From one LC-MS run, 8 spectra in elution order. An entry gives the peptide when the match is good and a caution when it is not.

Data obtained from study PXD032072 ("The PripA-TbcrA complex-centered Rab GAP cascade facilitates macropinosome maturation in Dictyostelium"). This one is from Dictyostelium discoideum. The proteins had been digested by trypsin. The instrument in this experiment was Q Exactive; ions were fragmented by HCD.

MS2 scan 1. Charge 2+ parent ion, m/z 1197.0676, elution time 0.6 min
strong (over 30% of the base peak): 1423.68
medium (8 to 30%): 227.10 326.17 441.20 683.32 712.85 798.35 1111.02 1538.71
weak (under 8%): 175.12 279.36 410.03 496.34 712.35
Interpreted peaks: {"175.12": "y1", "1423.68": "y12", "712.35": "y12++", "1538.71": "y13", "1111.02": "y19++", "227.10": "int PE", "326.17": "int PEV", "441.20": "int PEVD", "683.32": "int PEVDEI", "712.85": "y12++ 13C"}
Assignment: TAPEVDEIDPGQSHGFFEVYR (tentative, 60%)

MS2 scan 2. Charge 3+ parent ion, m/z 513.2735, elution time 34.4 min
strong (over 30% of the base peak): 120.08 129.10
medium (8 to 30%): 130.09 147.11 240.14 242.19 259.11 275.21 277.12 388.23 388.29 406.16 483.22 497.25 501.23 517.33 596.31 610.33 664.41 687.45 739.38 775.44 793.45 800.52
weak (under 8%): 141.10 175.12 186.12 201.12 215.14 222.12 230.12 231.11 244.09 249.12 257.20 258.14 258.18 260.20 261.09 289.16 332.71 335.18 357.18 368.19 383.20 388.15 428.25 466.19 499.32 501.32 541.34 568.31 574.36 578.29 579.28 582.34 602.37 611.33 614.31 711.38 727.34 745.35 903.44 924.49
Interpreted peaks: {"147.11": "y1", "275.21": "y2", "388.29": "y3", "517.33": "y4", "664.41": "y5", "332.71": "y5++", "793.45": "y6", "924.49": "y7", "258.14": "b2", "501.23": "b4", "614.31": "b5", "745.35": "b6", "129.10": "y1-H2O", "130.09": "y1-NH3", "257.20": "y2-H2O", "258.18": "y2-NH3", "499.32": "y4-H2O", "775.44": "y6-H2O", "388.23": "y6-H2O++", "240.14": "b2-H2O", "368.19": "b3-H2O", "483.22": "b4-H2O", "596.31": "b5-H2O", "727.34": "b6-H2O", "242.19": "int IK", "244.09": "int QD", "249.12": "int EF-CO", "259.11": "int EF-H2O", "261.09": "int ME", "277.12": "int EF", "357.18": "int QDL", "388.15": "int EFE-H2O", "406.16": "int EFE", "120.08": "F immonium"}
Assignment: EKQDLMEFEIKK (confident, 99%)
Precursor error: +8.4 ppm; Protein's organism: Dictyostelium discoideum

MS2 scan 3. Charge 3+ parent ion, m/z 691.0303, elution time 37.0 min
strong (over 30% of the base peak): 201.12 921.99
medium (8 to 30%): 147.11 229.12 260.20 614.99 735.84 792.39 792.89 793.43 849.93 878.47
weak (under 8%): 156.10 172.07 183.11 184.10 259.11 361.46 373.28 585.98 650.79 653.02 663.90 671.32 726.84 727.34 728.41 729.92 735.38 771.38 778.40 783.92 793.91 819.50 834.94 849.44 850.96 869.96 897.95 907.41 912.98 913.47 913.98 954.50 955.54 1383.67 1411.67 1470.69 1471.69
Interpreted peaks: {"147.11": "y1", "260.20": "y2", "373.28": "y3", "663.90": "y11++", "728.41": "y12++", "878.47": "y15++", "921.99": "y16++", "614.99": "y16+++", "229.12": "b2", "783.92": "y13-H2O++", "869.96": "y15-NH3++", "912.98": "y16-H2O++", "913.47": "y16-NH3++", "201.12": "a2", "172.07": "int GN", "259.11": "int SGN", "913.98": "y16-NH3++ 13C"}
Assignment: DLSGNEESKRPENLEILK (fairly confident, 90%)
Precursor error: +4.7 ppm; Protein's organism: Dictyostelium discoideum

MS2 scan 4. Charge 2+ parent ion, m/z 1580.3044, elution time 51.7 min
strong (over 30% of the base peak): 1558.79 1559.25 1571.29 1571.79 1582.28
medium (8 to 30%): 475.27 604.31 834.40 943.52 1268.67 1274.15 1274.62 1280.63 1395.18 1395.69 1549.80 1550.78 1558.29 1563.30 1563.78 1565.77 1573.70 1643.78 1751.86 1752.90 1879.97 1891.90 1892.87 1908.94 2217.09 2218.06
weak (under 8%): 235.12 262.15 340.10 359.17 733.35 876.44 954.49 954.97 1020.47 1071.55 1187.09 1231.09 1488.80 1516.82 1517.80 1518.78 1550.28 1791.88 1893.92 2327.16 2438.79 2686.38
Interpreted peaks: {"262.15": "y2", "475.27": "y4", "604.31": "y5", "733.35": "y6", "834.40": "y7", "1020.47": "y8", "1280.63": "y10", "1643.78": "y13", "1891.90": "y15", "2217.09": "y18", "1187.09": "y19++", "1395.18": "y23++", "943.52": "b8", "1268.67": "b11", "1516.82": "b13", "1879.97": "b16", "359.17": "y3-NH3", "1488.80": "a13", "1571.29": "prec-H2O++", "1571.79": "prec-NH3++", "235.12": "int PH", "1395.69": "y23++ 13C"}
Assignment: IKELESSRPVETFPHEFLWTEEVNSR (fairly confident, 90%)
Precursor error: +8.5 ppm; Protein's organism: Dictyostelium discoideum

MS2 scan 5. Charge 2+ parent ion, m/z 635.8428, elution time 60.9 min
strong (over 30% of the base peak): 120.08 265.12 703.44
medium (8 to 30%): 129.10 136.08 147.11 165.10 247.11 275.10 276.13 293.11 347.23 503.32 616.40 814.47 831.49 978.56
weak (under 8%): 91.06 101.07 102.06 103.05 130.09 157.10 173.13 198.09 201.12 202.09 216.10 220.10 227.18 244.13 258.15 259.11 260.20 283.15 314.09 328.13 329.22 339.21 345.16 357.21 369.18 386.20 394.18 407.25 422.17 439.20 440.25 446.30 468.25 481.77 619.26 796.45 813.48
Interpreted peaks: {"147.11": "y1", "260.20": "y2", "347.23": "y3", "446.30": "y4", "503.32": "y5", "616.40": "y6", "703.44": "y7", "831.49": "y8", "978.56": "y9", "293.11": "b2", "129.10": "y1-H2O", "130.09": "y1-NH3", "329.22": "y3-H2O", "813.48": "y8-H2O", "814.47": "y8-NH3", "407.25": "y8-H2O++", "275.10": "b2-H2O", "422.17": "b3-H2O", "102.06": "a1", "265.12": "a2", "157.10": "int GV", "173.13": "int SL-CO", "198.09": "int QS-H2O", "201.12": "int SL", "216.10": "int QS", "244.13": "int GVS", "258.15": "int SLG", "276.13": "int FQ", "357.21": "int SLGV", "386.20": "int QSLG", "439.20": "int YFQ", "101.07": "Q immonium", "120.08": "F immonium", "136.08": "Y immonium"}
Assignment: EYFQSLGVSIK (confident, 99%)
Precursor error: +8.3 ppm; Protein's organism: Dictyostelium discoideum

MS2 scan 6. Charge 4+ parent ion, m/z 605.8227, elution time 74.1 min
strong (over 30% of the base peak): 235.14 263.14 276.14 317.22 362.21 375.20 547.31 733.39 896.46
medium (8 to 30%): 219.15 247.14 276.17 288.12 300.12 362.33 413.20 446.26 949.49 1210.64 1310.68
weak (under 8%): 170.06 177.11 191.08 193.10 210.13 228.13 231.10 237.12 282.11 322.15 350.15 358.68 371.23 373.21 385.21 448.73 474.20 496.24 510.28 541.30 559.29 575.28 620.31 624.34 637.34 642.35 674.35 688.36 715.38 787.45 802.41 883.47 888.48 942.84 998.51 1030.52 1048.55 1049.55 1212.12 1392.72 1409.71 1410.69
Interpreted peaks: {"317.22": "y3", "446.26": "y4", "547.31": "y5", "733.39": "y6", "896.46": "y7", "448.73": "y7++", "1409.71": "y12", "263.14": "b2", "362.21": "b3", "637.34": "b5", "883.47": "b7", "1310.68": "b11", "715.38": "y6-H2O", "358.68": "y6-NH3++", "620.31": "b5-NH3", "235.14": "a2", "1210.64": "prec++", "219.15": "int VF-CO", "228.13": "int QV", "231.10": "int TE", "247.14": "int VF", "276.14": "int FQ", "276.17": "int FK", "282.11": "int PSD-H2O", "288.12": "int TEG", "300.12": "int PSD", "322.15": "int YW-CO", "350.15": "int YW", "375.20": "int VFQ", "413.20": "int PSDL", "474.20": "int WTEG"}
Assignment: VYVFQVFKPSDLTYWTEGLK (confident, 99%)
Precursor error: +6.3 ppm; Protein's organism: Dictyostelium discoideum

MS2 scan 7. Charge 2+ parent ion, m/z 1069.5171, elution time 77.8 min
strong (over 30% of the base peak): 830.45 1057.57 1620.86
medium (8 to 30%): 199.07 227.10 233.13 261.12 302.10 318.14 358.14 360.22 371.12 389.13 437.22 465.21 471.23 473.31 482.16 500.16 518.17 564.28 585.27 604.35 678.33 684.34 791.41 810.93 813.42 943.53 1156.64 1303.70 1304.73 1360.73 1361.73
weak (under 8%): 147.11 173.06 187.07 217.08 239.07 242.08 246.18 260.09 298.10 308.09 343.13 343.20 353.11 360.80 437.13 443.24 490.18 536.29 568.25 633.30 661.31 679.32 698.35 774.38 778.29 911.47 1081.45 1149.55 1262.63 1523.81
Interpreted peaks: {"147.11": "y1", "246.18": "y2", "360.22": "y3", "473.31": "y4", "604.35": "y5", "830.45": "y7", "943.53": "y8", "1057.57": "y9", "1156.64": "y10", "1303.70": "y11", "1360.73": "y12", "1523.81": "y13", "1620.86": "y14", "810.93": "y14++", "187.07": "b2", "302.10": "b3", "389.13": "b4", "518.17": "b5", "778.29": "b7", "1081.45": "b10", "343.20": "y3-NH3", "813.42": "y7-NH3", "371.12": "b4-H2O", "500.16": "b5-H2O", "490.18": "a5", "173.06": "int GD", "199.07": "int SE-H2O", "217.08": "int SE", "227.10": "int EP", "233.13": "int PY-CO", "242.08": "int GDS-H2O", "260.09": "int GDS", "261.12": "int PY", "318.14": "int PYG", "358.14": "int PEM", "465.21": "int PYGF", "471.23": "int LPEM", "564.28": "int PYGFV", "585.27": "int PEMIN", "678.33": "int PYGFVN", "684.34": "int PEMINV", "1361.73": "y12 13C"}
Assignment: EGDSEPYGFVNLPEMINVK (confident, 99%)
Precursor error: +7.4 ppm; Protein's organism: Dictyostelium discoideum

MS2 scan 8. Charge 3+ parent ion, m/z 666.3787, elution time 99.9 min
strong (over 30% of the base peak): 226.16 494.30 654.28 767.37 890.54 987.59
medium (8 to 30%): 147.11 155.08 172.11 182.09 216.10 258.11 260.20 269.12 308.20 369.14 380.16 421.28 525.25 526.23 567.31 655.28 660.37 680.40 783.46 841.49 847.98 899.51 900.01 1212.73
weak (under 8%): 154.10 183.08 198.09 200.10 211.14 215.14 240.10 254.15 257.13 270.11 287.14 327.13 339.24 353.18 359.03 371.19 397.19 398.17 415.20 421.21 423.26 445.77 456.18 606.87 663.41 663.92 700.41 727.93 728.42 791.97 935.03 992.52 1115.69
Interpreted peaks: {"147.11": "y1", "260.20": "y2", "423.26": "y3", "567.31": "y5", "680.40": "y6", "890.54": "y8", "445.77": "y8++", "987.59": "y9", "494.30": "y9++", "1115.69": "y10", "1212.73": "y11", "606.87": "y11++", "663.41": "y12++", "727.93": "y13++", "791.97": "y14++", "899.51": "y16++", "935.03": "y17++", "200.10": "b2", "287.14": "b3", "415.20": "b4", "783.46": "y14-NH3++", "182.09": "b2-H2O", "183.08": "b2-NH3", "269.12": "b3-H2O", "270.11": "b3-NH3", "397.19": "b4-H2O", "398.17": "b4-NH3", "525.25": "b5-H2O", "526.23": "b5-NH3", "654.28": "b6-H2O", "655.28": "b6-NH3", "767.37": "b7-H2O", "992.52": "b9-H2O", "172.11": "a2", "660.37": "prec-H2O+++", "198.09": "int SQ-H2O", "211.14": "int LP", "216.10": "int SQ", "226.16": "int PK", "240.10": "int QE-H2O", "257.13": "int QQ", "258.11": "int QE", "308.20": "int PPI", "339.24": "int LPK", "353.18": "int QEL-H2O", "371.19": "int QEL", "421.21": "int LSGY", "421.28": "int PPIL", "663.92": "y12++ 13C", "900.01": "y16++ 13C"}
Assignment: QASQQELPKPPILSGYLK (confident, 99%)
Precursor error: +7.5 ppm; Protein's organism: Dictyostelium discoideum